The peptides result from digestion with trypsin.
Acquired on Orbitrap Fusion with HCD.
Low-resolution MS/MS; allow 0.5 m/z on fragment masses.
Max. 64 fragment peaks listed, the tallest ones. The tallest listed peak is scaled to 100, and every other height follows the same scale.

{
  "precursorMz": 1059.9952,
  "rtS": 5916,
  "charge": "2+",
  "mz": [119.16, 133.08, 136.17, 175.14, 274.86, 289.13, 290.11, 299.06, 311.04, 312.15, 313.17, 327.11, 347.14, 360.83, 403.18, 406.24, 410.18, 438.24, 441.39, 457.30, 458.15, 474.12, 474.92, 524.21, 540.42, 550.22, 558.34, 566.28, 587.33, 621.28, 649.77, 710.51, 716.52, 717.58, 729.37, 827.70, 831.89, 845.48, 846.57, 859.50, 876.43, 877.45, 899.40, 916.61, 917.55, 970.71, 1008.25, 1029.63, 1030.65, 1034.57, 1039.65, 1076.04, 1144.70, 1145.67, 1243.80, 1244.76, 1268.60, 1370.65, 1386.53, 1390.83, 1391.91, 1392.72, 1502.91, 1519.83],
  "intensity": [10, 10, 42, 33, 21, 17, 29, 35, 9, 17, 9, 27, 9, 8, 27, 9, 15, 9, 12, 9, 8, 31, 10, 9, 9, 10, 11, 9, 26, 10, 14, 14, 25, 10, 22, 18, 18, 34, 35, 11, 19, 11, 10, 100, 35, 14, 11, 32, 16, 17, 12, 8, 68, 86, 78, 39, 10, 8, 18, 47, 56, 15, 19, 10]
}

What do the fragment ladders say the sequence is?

The precursor sits at m/z 1059.9952 with charge 2+, so the neutral mass is 2117.976 Da.

Starting from water plus a proton (19.018), the y series reads from the C-terminus:
y1 175.14: +156.12 = R
y2 290.11: +114.97 = D
y3 403.18: +113.07 = L/I
y4 474.12: +70.94 = A
y5 587.33: +113.21 = L/I
y6 716.52: +129.19 = E
y7 845.48: +128.96 = E
y8 916.61: +71.13 = A
y9 1029.63: +113.02 = L/I
y10 1144.70: +115.07 = D
y11 1243.80: +99.10 = V
y12 1390.83: +147.03 = F
Intact peptide (MH+) less the final y ion: 728.15 = an open gap

b ladder, read from the N-terminal end, beginning with a proton (1.007):
b2 327.11: +326.10 = a gap consistent with Y + Y
b? 441.39: +114.28 = a gap consistent with N, or G + G
b? 729.37: +287.98 = perhaps C(+57.02) + K/Q (order unknown)
b? 876.43: +147.06 = F

Sequence with mass gaps: [326.10][114.28][287.98]FVDLAEELALDR. L = Leu or Ile.

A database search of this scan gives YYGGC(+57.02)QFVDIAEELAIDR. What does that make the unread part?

YY accounts for the 326.10 gap (calc. 326.127).
GG accounts for the 114.28 gap (calc. 114.043).
C(+57.02)Q accounts for the 287.98 gap (calc. 288.089).
Peptide mass: 2117.973 Da (calculated).

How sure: 99%
Explained peaks:
y1+ 175.14
y2+ 290.11
a2+ 299.06
b2+ 327.11
y3+ 403.18
b4+ 441.39
y4-NH3+ 457.30
y4+ 474.12
y5+ 587.33
y6+ 716.52
y6+ M+1 717.58
b6+ 729.37
y7+ 845.48
b7-NH3+ or y15-H2O++ 859.50
b7+ 876.43
b7+ M+1 877.45
y8+ 916.61
y8+ M+1 917.55
y9+ 1029.63
y9+ M+1 1030.65
y10+ 1144.70
y11+ 1243.80
y11+ M+1 1244.76
b12-NH3+ 1386.53
y12+ 1390.83